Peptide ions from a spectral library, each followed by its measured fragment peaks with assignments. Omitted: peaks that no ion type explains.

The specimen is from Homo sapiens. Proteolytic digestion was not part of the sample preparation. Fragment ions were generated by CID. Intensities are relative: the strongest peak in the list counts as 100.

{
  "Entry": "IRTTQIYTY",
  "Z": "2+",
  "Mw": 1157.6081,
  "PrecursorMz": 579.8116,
  "mz": [182.081, 265.118, 283.129, 428.182, 446.193, 480.270, 489.275, 541.264, 559.276, 600.347, 685.434, 713.430, 876.494, 977.543],
  "rel_int": [13, 17, 44, 31, 29, 23, 48, 12, 11, 34, 8, 100, 90, 49],
  "ion": ["y1", "y2-H2O", "y2", "y3-H2O", "y3", "b8-H2O++", "b8++", "y4-H2O", "y4", "b5", "a6", "b6", "b7", "b8"]
}
Est. probability: 0.99

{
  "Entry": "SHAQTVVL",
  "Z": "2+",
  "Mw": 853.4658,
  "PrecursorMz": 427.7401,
  "mz": [132.102, 225.098, 231.170, 312.659, 353.187, 353.683, 362.193, 525.242, 606.299, 624.310, 705.369, 723.379],
  "rel_int": [12, 1, 36, 3, 24, 9, 70, 2, 3, 71, 1, 100],
  "ion": ["y1", "b2", "y2", "b6++", "b7-H2O++", "b7-NH3++", "b7++", "b5", "b6-H2O", "b6", "b7-H2O", "b7"]
}
Est. probability: 0.95

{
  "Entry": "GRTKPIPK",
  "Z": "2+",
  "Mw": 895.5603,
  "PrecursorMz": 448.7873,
  "mz": [129.102, 147.113, 183.149, 197.103, 211.144, 226.155, 244.166, 270.666, 327.208, 375.735, 443.273, 540.324, 625.415, 635.402, 636.383, 653.410, 683.444],
  "rel_int": [4, 1, 1, 1, 1, 31, 21, 2, 4, 11, 3, 3, 15, 1, 2, 100, 1],
  "ion": ["y1-H2O", "y1", "internal PI-CO", "b2-NH3", "internal PI", "y2-H2O", "y2", "b5++", "b6++", "b7++", "b4", "b5", "a6", "b6-H2O", "b6-NH3", "b6", "y6"]
}
Est. probability: 0.98

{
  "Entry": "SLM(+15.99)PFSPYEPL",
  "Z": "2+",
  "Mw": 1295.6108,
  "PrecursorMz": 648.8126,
  "mz": [229.155, 348.159, 592.280, 618.312, 661.304, 679.312, 705.345, 939.425, 949.466, 1050.459, 1068.471],
  "rel_int": [13, 6, 71, 100, 11, 83, 74, 3, 30, 2, 38],
  "ion": ["y2", "b3", "b5", "y5", "b6-H2O", "b6", "y6", "b8", "y8", "b9-H2O", "b9"]
}
Est. probability: 0.99

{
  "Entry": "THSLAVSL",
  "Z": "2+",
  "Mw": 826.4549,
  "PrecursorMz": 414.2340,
  "mz": [132.102, 201.123, 219.134, 298.151, 300.192, 318.202, 326.145, 339.682, 348.688, 510.266, 591.325, 609.335, 678.355, 696.368],
  "rel_int": [10, 8, 60, 2, 2, 5, 3, 3, 8, 9, 2, 100, 4, 37],
  "ion": ["y1", "y2-H2O", "y2", "a3", "y3-H2O", "y3", "b3", "b7-H2O++", "b7++", "b5", "b6-H2O", "b6", "b7-H2O", "b7"]
}
Est. probability: 0.90